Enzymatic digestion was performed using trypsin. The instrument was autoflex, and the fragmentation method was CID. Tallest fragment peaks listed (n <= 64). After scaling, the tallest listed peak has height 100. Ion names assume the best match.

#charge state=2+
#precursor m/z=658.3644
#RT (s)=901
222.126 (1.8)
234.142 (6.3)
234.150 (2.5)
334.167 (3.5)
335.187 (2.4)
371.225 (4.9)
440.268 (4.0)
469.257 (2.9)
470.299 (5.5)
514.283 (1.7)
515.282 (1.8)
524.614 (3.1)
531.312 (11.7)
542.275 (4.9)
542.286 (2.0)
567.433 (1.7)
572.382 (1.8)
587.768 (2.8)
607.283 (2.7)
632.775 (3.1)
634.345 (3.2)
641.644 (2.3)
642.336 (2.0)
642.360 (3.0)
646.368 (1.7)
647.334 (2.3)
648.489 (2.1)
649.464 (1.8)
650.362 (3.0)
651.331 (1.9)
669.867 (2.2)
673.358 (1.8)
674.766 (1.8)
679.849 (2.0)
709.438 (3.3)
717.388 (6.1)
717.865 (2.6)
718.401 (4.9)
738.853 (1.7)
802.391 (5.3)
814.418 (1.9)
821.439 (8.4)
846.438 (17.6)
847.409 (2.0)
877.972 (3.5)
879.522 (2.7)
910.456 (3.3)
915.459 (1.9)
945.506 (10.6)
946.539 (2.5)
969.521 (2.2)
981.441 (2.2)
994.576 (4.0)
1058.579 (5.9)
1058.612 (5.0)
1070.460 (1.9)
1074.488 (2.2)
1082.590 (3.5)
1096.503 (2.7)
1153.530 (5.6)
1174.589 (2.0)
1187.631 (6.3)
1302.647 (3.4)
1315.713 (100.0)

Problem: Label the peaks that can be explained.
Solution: y2 +SK 234.142, y5 +PSI 531.312, y7 +WE 846.438, y8 +V 945.506, y9 +I 1058.579, y10 +E 1187.631, b3 +KEI 371.225, b4 +V 470.299, b8 969.521, b9 +I 1082.590, y5-NH3 514.283, y6-H2O 642.336

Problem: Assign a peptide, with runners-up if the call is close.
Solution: KEIVWEPSISK
Confidence: confident

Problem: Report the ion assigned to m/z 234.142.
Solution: What appears at m/z 234.142 is y2, namely the last 2 residues (SK), charge 1+.

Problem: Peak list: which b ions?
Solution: b3, b4, b8 and b9.

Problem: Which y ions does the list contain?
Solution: y2, y5, y7, y8, y9 and y10.

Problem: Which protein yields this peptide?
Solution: Os01g0178000 protein (P0509B06.2-1, A2ZPW5), residues 53 to 63.